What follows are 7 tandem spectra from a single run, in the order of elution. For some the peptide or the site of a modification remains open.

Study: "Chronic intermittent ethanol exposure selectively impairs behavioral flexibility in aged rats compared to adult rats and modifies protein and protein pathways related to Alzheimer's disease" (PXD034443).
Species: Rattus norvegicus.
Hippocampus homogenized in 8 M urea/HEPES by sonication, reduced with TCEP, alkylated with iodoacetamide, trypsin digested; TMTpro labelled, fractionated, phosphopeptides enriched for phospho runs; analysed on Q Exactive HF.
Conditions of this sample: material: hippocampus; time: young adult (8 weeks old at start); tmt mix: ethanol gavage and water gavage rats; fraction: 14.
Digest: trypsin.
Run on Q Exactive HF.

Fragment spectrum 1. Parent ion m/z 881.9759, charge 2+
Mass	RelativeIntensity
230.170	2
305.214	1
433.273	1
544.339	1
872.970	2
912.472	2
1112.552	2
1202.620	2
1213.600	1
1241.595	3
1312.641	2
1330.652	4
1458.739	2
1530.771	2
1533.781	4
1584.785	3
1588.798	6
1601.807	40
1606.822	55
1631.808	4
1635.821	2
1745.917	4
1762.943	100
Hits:
  (+304.21)-QQSLEAEEAK(+304.21) and a sodium ion in place of a proton (+21.982 Da), position not fixed by the fragments (0.40)
Labelled peaks: 305.214 is intact tag, 433.273 is b1, 872.970 is precursor-H2O++, 912.472 is b5, 1112.552 is b7, 1202.620 is y8, 1213.600 is a8, 1241.595 is b8, 1312.641 is b9, 1762.943 is precursor

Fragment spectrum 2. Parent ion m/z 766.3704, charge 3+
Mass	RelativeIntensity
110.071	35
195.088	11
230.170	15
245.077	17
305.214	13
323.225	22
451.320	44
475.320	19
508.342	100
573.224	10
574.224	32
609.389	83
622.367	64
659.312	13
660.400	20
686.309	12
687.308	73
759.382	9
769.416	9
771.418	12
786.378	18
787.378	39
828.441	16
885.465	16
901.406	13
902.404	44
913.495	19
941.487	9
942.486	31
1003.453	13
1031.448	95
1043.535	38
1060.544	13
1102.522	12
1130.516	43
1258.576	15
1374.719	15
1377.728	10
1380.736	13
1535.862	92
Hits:
  HGC(+57.02)AFLVDEVQTGGGC(+57.02)TGK(+304.21) (0.90)
PTMs: carbamidomethylation on C3, carbamidomethylation on C16 and a TMTpro tag on K19; Share of listed intensity explained: 27%; Bond coverage: 7 of 18
Labelled peaks: 110.071 is immonium H, 195.088 is b2, 305.214 is intact tag, 451.320 is y1, 508.342 is y2, 573.224 is b5, 609.389 is y3, 686.309 is b6, 769.416 is y4

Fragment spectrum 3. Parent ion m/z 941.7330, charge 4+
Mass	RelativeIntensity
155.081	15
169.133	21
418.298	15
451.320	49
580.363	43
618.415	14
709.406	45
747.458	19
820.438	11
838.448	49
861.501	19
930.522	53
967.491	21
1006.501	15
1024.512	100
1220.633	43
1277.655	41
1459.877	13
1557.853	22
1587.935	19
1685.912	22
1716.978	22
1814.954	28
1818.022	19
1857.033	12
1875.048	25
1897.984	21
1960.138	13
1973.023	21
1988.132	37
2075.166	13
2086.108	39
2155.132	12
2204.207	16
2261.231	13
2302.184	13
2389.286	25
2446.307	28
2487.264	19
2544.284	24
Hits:
  (+304.21)-LTVENS(+79.97)PK(+304.21)QETGISEGQGPVGEEEEK(+304.21) (0.99)
PTMs: a TMTpro tag on the N-terminus, phosphorylation on S6, a TMTpro tag on K8 and a TMTpro tag on K26; Share of listed intensity explained: 96%; Bond coverage: 18 of 25
Labelled peaks: 155.081 is int GP, 418.298 is b1, 451.320 is y1, 580.363 is y2, 618.415 is b3, 709.406 is y3, 747.458 is b4, 820.438 is y4-H2O, 838.448 is y4, 861.501 is b5, 930.522 is b6-H3PO4, 967.491 is y5, 1006.501 is y22+++, 1024.512 is y6, 1220.633 is y8, 1277.655 is y9, 1459.877 is b8-H3PO4, 1557.853 is b8, 1587.935 is b9-H3PO4, 1685.912 is b9, 1716.978 is b10-H3PO4, 1814.954 is b10, 1818.022 is b11-H3PO4, 1875.048 is b12-H3PO4, 1897.984 is b11-H2O, 1973.023 is b12, 1988.132 is b13-H3PO4, 2075.166 is b14-H3PO4, 2086.108 is b13, 2155.132 is b14-H2O, 2204.207 is b15-H3PO4, 2261.231 is b16-H3PO4, 2302.184 is b15, 2389.286 is b17-H3PO4, 2446.307 is b18-H3PO4, 2487.264 is b17, 2544.284 is b18

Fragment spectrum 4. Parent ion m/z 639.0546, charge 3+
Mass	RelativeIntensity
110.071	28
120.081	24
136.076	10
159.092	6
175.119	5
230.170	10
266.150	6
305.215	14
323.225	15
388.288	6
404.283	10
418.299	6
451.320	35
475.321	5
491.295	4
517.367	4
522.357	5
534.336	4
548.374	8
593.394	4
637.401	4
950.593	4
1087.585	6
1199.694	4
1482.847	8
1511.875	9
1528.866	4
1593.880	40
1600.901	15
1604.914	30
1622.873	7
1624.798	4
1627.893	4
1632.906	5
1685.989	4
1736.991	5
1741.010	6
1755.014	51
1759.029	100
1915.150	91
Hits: no reliable match

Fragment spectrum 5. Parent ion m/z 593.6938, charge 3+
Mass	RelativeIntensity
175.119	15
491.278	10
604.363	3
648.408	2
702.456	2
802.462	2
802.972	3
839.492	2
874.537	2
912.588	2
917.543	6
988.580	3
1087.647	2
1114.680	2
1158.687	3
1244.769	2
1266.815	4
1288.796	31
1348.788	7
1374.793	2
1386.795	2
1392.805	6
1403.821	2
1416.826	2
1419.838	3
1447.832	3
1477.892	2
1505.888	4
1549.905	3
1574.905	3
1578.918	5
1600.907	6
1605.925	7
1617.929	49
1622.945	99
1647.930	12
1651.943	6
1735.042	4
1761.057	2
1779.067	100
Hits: unknown

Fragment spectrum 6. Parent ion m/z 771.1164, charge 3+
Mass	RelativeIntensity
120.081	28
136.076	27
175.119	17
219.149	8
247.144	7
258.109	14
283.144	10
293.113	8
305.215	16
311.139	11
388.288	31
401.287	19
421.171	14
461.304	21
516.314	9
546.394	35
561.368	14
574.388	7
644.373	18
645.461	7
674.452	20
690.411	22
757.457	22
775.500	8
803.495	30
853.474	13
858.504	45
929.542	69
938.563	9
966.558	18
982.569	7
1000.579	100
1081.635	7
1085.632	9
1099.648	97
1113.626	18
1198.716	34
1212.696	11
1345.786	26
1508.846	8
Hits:
  LK(+304.21)QEYFVVAATLQDIIR (0.99)
PTMs: a TMTpro tag on K2; Share of listed intensity explained: 93%; Bond coverage: 14 of 16
Labelled peaks: 120.081 is immonium F, 136.076 is immonium Y, 175.119 is y1, 219.149 is int FV-CO, 247.144 is int FV, 258.109 is int QE, 283.144 is int YF-CO, 293.113 is int EY, 305.215 is intact tag, 311.139 is int YF, 401.287 is y3, 421.171 is int QEY, 516.314 is y4, 546.394 is b2, 561.368 is int K(+304.21)Q, 644.373 is y5, 674.452 is b3, 690.411 is int K(+304.21)QE, 757.457 is y6, 775.500 is a4, 803.495 is b4, 853.474 is int K(+304.21)QEY, 858.504 is y7, 929.542 is y8, 938.563 is a5, 966.558 is b5, 982.569 is y9-H2O, 1000.579 is y9, 1081.635 is y10-H2O, 1085.632 is a6, 1099.648 is y10, 1113.626 is b6, 1198.716 is y11, 1212.696 is b7, 1345.786 is y12, 1508.846 is y13

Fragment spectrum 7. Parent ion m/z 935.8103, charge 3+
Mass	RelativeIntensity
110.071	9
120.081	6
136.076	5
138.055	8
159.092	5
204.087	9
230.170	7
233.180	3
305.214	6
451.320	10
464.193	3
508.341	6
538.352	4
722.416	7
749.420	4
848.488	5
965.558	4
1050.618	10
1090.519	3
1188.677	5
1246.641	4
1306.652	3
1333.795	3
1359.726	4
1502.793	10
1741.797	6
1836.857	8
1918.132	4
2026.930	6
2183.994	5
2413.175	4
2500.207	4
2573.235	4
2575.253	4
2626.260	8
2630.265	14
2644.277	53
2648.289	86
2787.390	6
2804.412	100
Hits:
  (+304.21)-STSQGFC(+57.02)FNILC(+57.02)VGETGIGK(+304.21), carrying a sodium ion in place of a proton (+21.982 Da) at an undetermined site (0.40)
Labelled peaks: 120.081 is immonium F, 305.214 is intact tag, 451.320 is y1, 508.341 is y2, 1246.641 is y9, 1359.726 is y10, 2026.930 is b15